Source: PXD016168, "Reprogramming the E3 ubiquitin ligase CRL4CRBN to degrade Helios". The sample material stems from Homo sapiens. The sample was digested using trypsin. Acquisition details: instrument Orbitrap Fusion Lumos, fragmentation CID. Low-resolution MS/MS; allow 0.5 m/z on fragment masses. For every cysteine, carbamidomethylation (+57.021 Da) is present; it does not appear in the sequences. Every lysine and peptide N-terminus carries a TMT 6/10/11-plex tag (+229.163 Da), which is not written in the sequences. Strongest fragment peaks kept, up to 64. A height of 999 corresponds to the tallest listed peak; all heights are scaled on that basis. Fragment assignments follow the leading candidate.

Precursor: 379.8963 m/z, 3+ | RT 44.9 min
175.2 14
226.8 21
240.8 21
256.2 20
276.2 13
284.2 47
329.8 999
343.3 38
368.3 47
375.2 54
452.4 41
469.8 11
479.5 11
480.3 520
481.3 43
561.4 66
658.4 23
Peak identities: y(1) +R at 175.2, y(2) +T at 276.2, y(3) +V at 375.2, y(4) +W at 561.4, y(5) +P at 658.4, y(5)(2+) at 329.8, b(1) +L at 343.3, b(2) +H at 480.3, b(2)(2+) at 240.8, a(2) at 452.4, b(2) 13C at 481.3
Proposed sequence: LHPWVTR
Reliability: confident, 99%
Also possible: n/a
Mods: only the fixed ones; Elemental formula: C51[13C]4H85N14[15N]O11; Calculated monoisotopic mass: 1136.6658 Da; Mass error: +1.2 ppm; Bonds covered: 6 of 6; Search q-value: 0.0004; Source protein: Calcium/calmodulin-dependent protein kinase kinase 2 (CAMKK2, Q96RR4); Residues the ladder does not order: none